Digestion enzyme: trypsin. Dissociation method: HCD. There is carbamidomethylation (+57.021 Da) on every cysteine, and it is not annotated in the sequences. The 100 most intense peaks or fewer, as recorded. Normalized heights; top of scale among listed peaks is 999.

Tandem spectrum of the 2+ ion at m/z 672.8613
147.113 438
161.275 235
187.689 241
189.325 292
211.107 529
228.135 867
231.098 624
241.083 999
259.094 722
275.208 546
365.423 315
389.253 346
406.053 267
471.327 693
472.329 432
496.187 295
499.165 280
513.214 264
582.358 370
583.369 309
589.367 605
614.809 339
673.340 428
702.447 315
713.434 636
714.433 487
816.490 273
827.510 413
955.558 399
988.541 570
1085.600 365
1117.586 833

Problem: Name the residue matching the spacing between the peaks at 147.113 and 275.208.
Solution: Gap 128.095: lysine (K), residue mass 128.095.

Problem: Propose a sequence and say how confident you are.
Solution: VQEGDNITVNKK (secure, 99%)

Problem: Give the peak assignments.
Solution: 147.113 y1 | 211.107 b2-NH3 | 228.135 b2 | 275.208 y2 | 389.253 y3 | 589.367 y5 | 614.809 y11-NH3 2+ | 702.447 y6 | 816.490 y7 | 988.541 y9 | 1117.586 y10

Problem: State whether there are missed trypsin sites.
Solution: Missed after K11; count 1.

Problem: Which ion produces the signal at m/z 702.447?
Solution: The ion observed at m/z 702.447 is y6. It represents the last 6 residues (ITVNKK), charge 1+.

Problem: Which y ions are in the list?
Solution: y1, y2, y3, y5, y6, y7, y9 and y10.

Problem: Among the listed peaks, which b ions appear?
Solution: b2.